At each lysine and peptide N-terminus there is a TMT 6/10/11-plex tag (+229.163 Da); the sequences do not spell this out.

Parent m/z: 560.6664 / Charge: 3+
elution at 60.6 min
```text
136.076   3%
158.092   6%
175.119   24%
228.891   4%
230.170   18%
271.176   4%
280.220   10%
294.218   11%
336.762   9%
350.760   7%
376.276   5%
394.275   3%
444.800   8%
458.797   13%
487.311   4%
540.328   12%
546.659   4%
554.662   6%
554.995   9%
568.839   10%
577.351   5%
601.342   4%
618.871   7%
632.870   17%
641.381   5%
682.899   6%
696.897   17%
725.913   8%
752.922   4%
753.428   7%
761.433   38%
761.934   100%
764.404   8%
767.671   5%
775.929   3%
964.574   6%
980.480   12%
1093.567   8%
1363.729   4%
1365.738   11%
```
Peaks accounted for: [(175.119, "y1"), (601.342, "y5"), (764.404, "y6"), (980.480, "y8"), (1093.567, "y9"), (294.218, "b1(2+)"), (350.760, "b2(2+)"), (394.275, "b3(2+)"), (458.797, "b4(2+)"), (540.328, "b5(2+)"), (568.839, "b6(2+)"), (632.870, "b7(2+)"), (696.897, "b8(2+)"), (158.092, "y1-17"), (271.176, "y2-17"), (554.662, "parent-18(3+)"), (554.995, "parent-17(3+)"), (136.076, "Imm-Y"), (230.170, "tag ion")]
Peptide candidates:
1) KISEYGQQLR - very high, 99%
Mods: only the fixed ones; Molecular formula: C69[13C]8H128N18[15N]2O21; Calculated monoisotopic mass: 1678.9772 Da; Error: +0.1 ppm; Neutral mass: 1678.977 Da; Residues whose order the peaks leave open: none

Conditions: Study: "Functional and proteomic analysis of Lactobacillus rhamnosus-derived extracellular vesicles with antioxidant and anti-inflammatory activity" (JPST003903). Source organism: Lacticaseibacillus rhamnosus. Vesicles lysed in 8 M urea, reduced with DTT, alkylated with iodoacetamide, trypsin digested, C18 desalted, TMT 6-plex labelled and pooled; nano-LC on PepMap C18 50 cm, 180 min gradient, Orbitrap Exploris 480. Experimental condition: strain: BS-Pro-8 (KCTC 15876BP); material: bacterial vesicles (extracellular vesicles and cell-derived vesicles, pooled); method: TMT 6-plex, nano-LC C18, Orbitrap Exploris 480; tmt channels: extracellular vesicles and cell-derived vesicles. Protease for the digest: trypsin. Fragmentation used: HCD.